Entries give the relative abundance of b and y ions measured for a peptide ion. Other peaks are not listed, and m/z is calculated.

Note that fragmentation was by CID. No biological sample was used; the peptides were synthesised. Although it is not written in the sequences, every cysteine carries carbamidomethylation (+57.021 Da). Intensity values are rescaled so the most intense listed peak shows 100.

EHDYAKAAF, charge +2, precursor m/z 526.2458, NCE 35
peak_mz 166.086, height 36, id y1
peak_mz 237.123, height 18, id y2
peak_mz 254.150, height 2, id y5^2
peak_mz 267.109, height 34, id b2
peak_mz 308.160, height 9, id y3
peak_mz 372.669, height 2, id b6^2
peak_mz 382.136, height 16, id b3
peak_mz 393.195, height 1, id y7^2
peak_mz 408.188, height 7, id b7^2
peak_mz 436.255, height 27, id y4
peak_mz 443.706, height 70, id b8^2
peak_mz 461.725, height 35, id y8^2
peak_mz 507.293, height 44, id y5
peak_mz 545.199, height 5, id b4
peak_mz 616.236, height 13, id b5
peak_mz 670.356, height 40, id y6
peak_mz 744.331, height 8, id b6
peak_mz 785.383, height 100, id y7
peak_mz 815.368, height 7, id b7
peak_mz 886.405, height 16, id b8
peak_mz 922.442, height 7, id y8

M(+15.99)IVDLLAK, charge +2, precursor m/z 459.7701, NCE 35
peak_mz 147.113, height 2, id y1
peak_mz 218.150, height 6, id y2
peak_mz 261.127, height 20, id b2
peak_mz 329.710, height 3, id y6^2
peak_mz 331.234, height 6, id y3
peak_mz 360.195, height 14, id b3
peak_mz 386.252, height 1, id y7^2
peak_mz 444.318, height 6, id y4
peak_mz 475.222, height 2, id b4
peak_mz 559.345, height 28, id y5
peak_mz 588.306, height 2, id b5
peak_mz 658.413, height 100, id y6
peak_mz 701.390, height 4, id b6
peak_mz 771.497, height 5, id y7
peak_mz 772.427, height 5, id b7

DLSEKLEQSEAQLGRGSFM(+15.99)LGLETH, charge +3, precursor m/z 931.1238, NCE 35
peak_mz 278.640, height 1, id y5^2
peak_mz 287.148, height 1, id b5^2
peak_mz 316.150, height 2, id b3
peak_mz 335.182, height 1, id y6^2
peak_mz 386.167, height 6, id y3
peak_mz 408.211, height 1, id b7^2
peak_mz 408.700, height 1, id y7^2
peak_mz 445.193, height 4, id b4
peak_mz 472.240, height 1, id b8^2
peak_mz 482.234, height 2, id y8^2
peak_mz 499.251, height 4, id y4
peak_mz 515.756, height 1, id b9^2
peak_mz 525.750, height 1, id y9^2
peak_mz 554.261, height 1, id y10^2
peak_mz 556.273, height 13, id y5
peak_mz 573.288, height 5, id b5
peak_mz 580.278, height 1, id b10^2
peak_mz 615.796, height 1, id b11^2
peak_mz 632.311, height 2, id y11^2
peak_mz 660.822, height 8, id y12^2
peak_mz 669.357, height 15, id y6
peak_mz 679.825, height 1, id b12^2
peak_mz 686.372, height 24, id b6
peak_mz 717.364, height 9, id y13^2
peak_mz 736.367, height 3, id b13^2
peak_mz 764.878, height 1, id b14^2
peak_mz 781.393, height 7, id y14^2
peak_mz 815.415, height 16, id b7
peak_mz 816.912, height 24, id y15^2
peak_mz 842.929, height 9, id b15^2
peak_mz 881.433, height 10, id y16^2
peak_mz 914.955, height 4, id b17^2
peak_mz 943.473, height 6, id b8
peak_mz 963.460, height 4, id y8
peak_mz 988.978, height 16, id y18^2
peak_mz 1030.505, height 6, id b9
peak_mz 1050.492, height 3, id y9
peak_mz 1053.500, height 66, id y19^2
peak_mz 1062.007, height 7, id b19^2
peak_mz 1107.514, height 10, id y10
peak_mz 1110.042, height 100, id y20^2
peak_mz 1118.549, height 15, id b20^2
peak_mz 1147.060, height 20, id b21^2
peak_mz 1159.548, height 8, id b10
peak_mz 1174.089, height 27, id y21^2
peak_mz 1203.602, height 20, id b22^2
peak_mz 1230.585, height 7, id b11
peak_mz 1238.610, height 7, id y22^2
peak_mz 1263.615, height 2, id y11
peak_mz 1268.123, height 66, id b23^2
peak_mz 1282.126, height 16, id y23^2
peak_mz 1318.647, height 53, id b24^2
peak_mz 1320.636, height 16, id y12
peak_mz 1338.668, height 1, id y24^2
peak_mz 1358.643, height 4, id b12
peak_mz 1433.721, height 2, id y13
peak_mz 1471.728, height 4, id b13
peak_mz 1528.749, height 2, id b14
peak_mz 1561.779, height 1, id y14
peak_mz 1632.816, height 1, id y15
peak_mz 1684.850, height 1, id b15
peak_mz 1741.871, height 1, id b16
peak_mz 1761.859, height 1, id y16
peak_mz 1828.904, height 1, id b17
peak_mz 1848.891, height 1, id y17
peak_mz 1975.972, height 1, id b18
peak_mz 1976.949, height 1, id y18

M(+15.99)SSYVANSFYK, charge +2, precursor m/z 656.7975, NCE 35
peak_mz 235.075, height 30, id b2
peak_mz 310.176, height 11, id y2
peak_mz 322.107, height 7, id b3
peak_mz 365.182, height 1, id y6^2
peak_mz 414.716, height 1, id y7^2
peak_mz 457.245, height 12, id y3
peak_mz 485.170, height 12, id b4
peak_mz 539.764, height 2, id y9^2
peak_mz 544.277, height 19, id y4
peak_mz 583.280, height 1, id y10^2
peak_mz 584.238, height 29, id b5
peak_mz 729.357, height 100, id y6
peak_mz 769.319, height 4, id b7
peak_mz 828.425, height 70, id y7
peak_mz 856.351, height 3, id b8
peak_mz 991.488, height 54, id y8
peak_mz 1003.419, height 4, id b9
peak_mz 1078.520, height 43, id y9
peak_mz 1165.552, height 4, id y10
peak_mz 1166.482, height 10, id b10

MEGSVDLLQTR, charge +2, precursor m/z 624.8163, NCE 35
peak_mz 175.119, height 1, id y1
peak_mz 261.090, height 28, id b2
peak_mz 276.167, height 16, id y2
peak_mz 318.112, height 10, id b3
peak_mz 373.214, height 2, id y6^2
peak_mz 404.225, height 46, id y3
peak_mz 405.144, height 19, id b4
peak_mz 422.748, height 2, id y7^2
peak_mz 466.264, height 1, id y8^2
peak_mz 494.775, height 2, id y9^2
peak_mz 504.212, height 14, id b5
peak_mz 517.309, height 46, id y4
peak_mz 559.296, height 14, id y10^2
peak_mz 619.239, height 1, id b6
peak_mz 630.393, height 16, id y5
peak_mz 732.323, height 12, id b7
peak_mz 745.420, height 96, id y6
peak_mz 844.489, height 40, id y7
peak_mz 845.407, height 28, id b8
peak_mz 931.521, height 11, id y8
peak_mz 973.466, height 11, id b9
peak_mz 988.542, height 100, id y9
peak_mz 1074.514, height 4, id b10
peak_mz 1117.585, height 8, id y10

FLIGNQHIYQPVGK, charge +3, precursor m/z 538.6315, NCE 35
peak_mz 204.134, height 1, id y2
peak_mz 261.160, height 10, id b2
peak_mz 303.203, height 1, id y3
peak_mz 346.192, height 1, id y6^2
peak_mz 374.244, height 1, id b3
peak_mz 400.255, height 1, id y4
peak_mz 402.734, height 1, id y7^2
peak_mz 405.716, height 1, id b7^2
peak_mz 431.265, height 1, id b4
peak_mz 462.259, height 1, id b8^2
peak_mz 471.264, height 1, id y8^2
peak_mz 528.314, height 1, id y5
peak_mz 545.308, height 1, id b5
peak_mz 592.315, height 2, id y10^2
peak_mz 607.819, height 1, id b10^2
peak_mz 620.825, height 14, id y11^2
peak_mz 656.346, height 1, id b11^2
peak_mz 673.367, height 1, id b6
peak_mz 677.367, height 100, id y12^2
peak_mz 691.377, height 1, id y6
peak_mz 705.880, height 1, id b12^2
peak_mz 733.909, height 5, id y13^2
peak_mz 734.391, height 5, id b13^2
peak_mz 804.461, height 1, id y7
peak_mz 810.426, height 1, id b7
peak_mz 923.510, height 1, id b8
peak_mz 941.520, height 1, id y8
peak_mz 1069.579, height 1, id y9
peak_mz 1183.622, height 1, id y10
peak_mz 1214.632, height 1, id b10
peak_mz 1240.643, height 1, id y11

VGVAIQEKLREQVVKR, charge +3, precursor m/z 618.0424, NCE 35
peak_mz 175.119, height 2, id y1
peak_mz 251.179, height 1, id y4^2
peak_mz 256.166, height 4, id b3
peak_mz 303.214, height 1, id y2
peak_mz 315.208, height 1, id y5^2
peak_mz 327.203, height 5, id b4
peak_mz 402.282, height 2, id y3
peak_mz 413.245, height 1, id b8^2
peak_mz 440.287, height 3, id b5
peak_mz 457.780, height 10, id y7^2
peak_mz 501.351, height 4, id y4
peak_mz 514.322, height 11, id y8^2
peak_mz 547.838, height 4, id b10^2
peak_mz 568.345, height 2, id b6
peak_mz 578.370, height 14, id y9^2
peak_mz 612.359, height 1, id b11^2
peak_mz 629.409, height 4, id y5
peak_mz 642.891, height 14, id y10^2
peak_mz 676.388, height 3, id b12^2
peak_mz 697.388, height 5, id b7
peak_mz 706.920, height 81, id y11^2
peak_mz 725.922, height 5, id b13^2
peak_mz 758.452, height 3, id y6
peak_mz 763.462, height 73, id y12^2
peak_mz 775.457, height 4, id b14^2
peak_mz 798.981, height 100, id y13^2
peak_mz 825.483, height 4, id b8
peak_mz 839.504, height 27, id b15^2
peak_mz 848.515, height 21, id y14^2
peak_mz 877.026, height 35, id y15^2
peak_mz 914.553, height 1, id y7
peak_mz 938.567, height 2, id b9
peak_mz 1027.637, height 1, id y8
peak_mz 1094.668, height 1, id b10
peak_mz 1223.711, height 1, id b11
peak_mz 1351.769, height 1, id b12
peak_mz 1450.838, height 1, id b13
peak_mz 1549.906, height 1, id b14

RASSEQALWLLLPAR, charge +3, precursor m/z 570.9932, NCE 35
peak_mz 172.108, height 1, id y3^2
peak_mz 175.119, height 3, id y1
peak_mz 228.146, height 1, id b2
peak_mz 246.156, height 1, id y2
peak_mz 266.130, height 1, id b5^2
peak_mz 285.192, height 1, id y5^2
peak_mz 315.178, height 1, id b3
peak_mz 330.159, height 1, id b6^2
peak_mz 341.734, height 3, id y6^2
peak_mz 343.209, height 61, id y3
peak_mz 365.678, height 3, id b7^2
peak_mz 402.210, height 1, id b4
peak_mz 422.220, height 6, id b8^2
peak_mz 434.774, height 7, id y7^2
peak_mz 456.293, height 55, id y4
peak_mz 491.316, height 2, id y8^2
peak_mz 515.259, height 41, id b9^2
peak_mz 531.252, height 2, id b5
peak_mz 569.377, height 1, id y5
peak_mz 571.801, height 1, id b10^2
peak_mz 628.343, height 59, id b11^2
peak_mz 655.385, height 1, id y11^2
peak_mz 659.311, height 1, id b6
peak_mz 682.461, height 12, id y6
peak_mz 684.885, height 100, id b12^2
peak_mz 698.901, height 1, id y12^2
peak_mz 730.348, height 5, id b7
peak_mz 733.412, height 1, id b13^2
peak_mz 742.417, height 1, id y13^2
peak_mz 768.930, height 1, id b14^2
peak_mz 777.936, height 1, id y14^2
peak_mz 843.432, height 10, id b8
peak_mz 868.540, height 6, id y7
peak_mz 981.624, height 1, id y8
peak_mz 1029.511, height 5, id b9
peak_mz 1052.661, height 1, id y9
peak_mz 1142.595, height 1, id b10
peak_mz 1255.679, height 1, id b11
peak_mz 1368.763, height 1, id b12

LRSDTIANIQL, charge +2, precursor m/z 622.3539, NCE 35
peak_mz 260.160, height 24, id y2
peak_mz 270.192, height 3, id b2
peak_mz 287.153, height 1, id b5^2
peak_mz 343.695, height 1, id b6^2
peak_mz 357.224, height 1, id b3
peak_mz 373.245, height 8, id y3
peak_mz 379.214, height 1, id b7^2
peak_mz 436.235, height 18, id b8^2
peak_mz 472.251, height 2, id b4
peak_mz 487.287, height 10, id y4
peak_mz 492.777, height 50, id b9^2
peak_mz 556.807, height 100, id b10^2
peak_mz 558.325, height 21, id y5
peak_mz 565.812, height 3, id y10^2
peak_mz 573.299, height 5, id b5
peak_mz 671.409, height 2, id y6
peak_mz 686.383, height 28, id b6
peak_mz 757.420, height 22, id b7
peak_mz 772.456, height 1, id y7
peak_mz 871.463, height 33, id b8
peak_mz 887.483, height 1, id y8
peak_mz 974.515, height 2, id y9
peak_mz 984.547, height 66, id b9
peak_mz 1112.606, height 2, id b10
peak_mz 1130.616, height 1, id y10

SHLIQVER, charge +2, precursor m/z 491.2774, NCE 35
peak_mz 175.119, height 4, id y1
peak_mz 225.098, height 59, id b2
peak_mz 226.137, height 5, id b4^2
peak_mz 266.148, height 1, id y4^2
peak_mz 290.166, height 1, id b5^2
peak_mz 304.162, height 4, id y2
peak_mz 338.182, height 47, id b3
peak_mz 379.232, height 1, id y6^2
peak_mz 403.230, height 7, id y3
peak_mz 404.222, height 1, id b7^2
peak_mz 447.761, height 17, id y7^2
peak_mz 451.266, height 11, id b4
peak_mz 531.289, height 25, id y4
peak_mz 579.325, height 4, id b5
peak_mz 644.373, height 69, id y5
peak_mz 678.393, height 3, id b6
peak_mz 757.457, height 100, id y6
peak_mz 807.436, height 5, id b7
peak_mz 894.516, height 1, id y7

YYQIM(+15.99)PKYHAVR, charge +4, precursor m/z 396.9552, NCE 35
peak_mz 173.116, height 1, id y3^2
peak_mz 175.119, height 1, id y1
peak_mz 215.787, height 1, id y5^3
peak_mz 241.645, height 1, id y4^2
peak_mz 258.485, height 1, id y6^3
peak_mz 274.187, height 2, id y2
peak_mz 290.836, height 1, id y7^3
peak_mz 323.177, height 1, id y5^2
peak_mz 327.134, height 16, id b2
peak_mz 339.848, height 2, id y8^3
peak_mz 345.224, height 3, id y3
peak_mz 377.543, height 28, id y9^3
peak_mz 387.224, height 1, id y6^2
peak_mz 414.199, height 1, id b9^3
peak_mz 420.229, height 1, id y10^3
peak_mz 435.751, height 17, id y7^2
peak_mz 437.878, height 2, id b10^3
peak_mz 455.193, height 2, id b3
peak_mz 470.733, height 1, id b7^2
peak_mz 470.901, height 1, id b11^3
peak_mz 474.583, height 100, id y11^3
peak_mz 482.283, height 2, id y4
peak_mz 509.269, height 6, id y8^2
peak_mz 552.265, height 1, id b8^2
peak_mz 565.811, height 12, id y9^2
peak_mz 568.277, height 2, id b4
peak_mz 620.795, height 2, id b9^2
peak_mz 629.840, height 1, id y10^2
peak_mz 645.347, height 1, id y5
peak_mz 656.313, height 1, id b10^2
peak_mz 715.312, height 1, id b5
peak_mz 870.494, height 1, id y7
peak_mz 940.460, height 1, id b7

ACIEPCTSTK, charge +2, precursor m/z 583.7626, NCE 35
peak_mz 232.075, height 35, id b2
peak_mz 248.160, height 1, id y2
peak_mz 335.193, height 3, id y3
peak_mz 345.159, height 22, id b3
peak_mz 347.165, height 1, id y6^2
peak_mz 436.240, height 2, id y4
peak_mz 468.229, height 2, id y8^2
peak_mz 474.202, height 44, id b4
peak_mz 548.244, height 9, id y9^2
peak_mz 571.254, height 1, id b5
peak_mz 596.271, height 1, id y5
peak_mz 693.324, height 100, id y6
peak_mz 731.285, height 2, id b6
peak_mz 822.366, height 74, id y7
peak_mz 832.333, height 3, id b7
peak_mz 919.365, height 2, id b8
peak_mz 935.450, height 80, id y8
peak_mz 1020.412, height 3, id b9
peak_mz 1095.481, height 1, id y9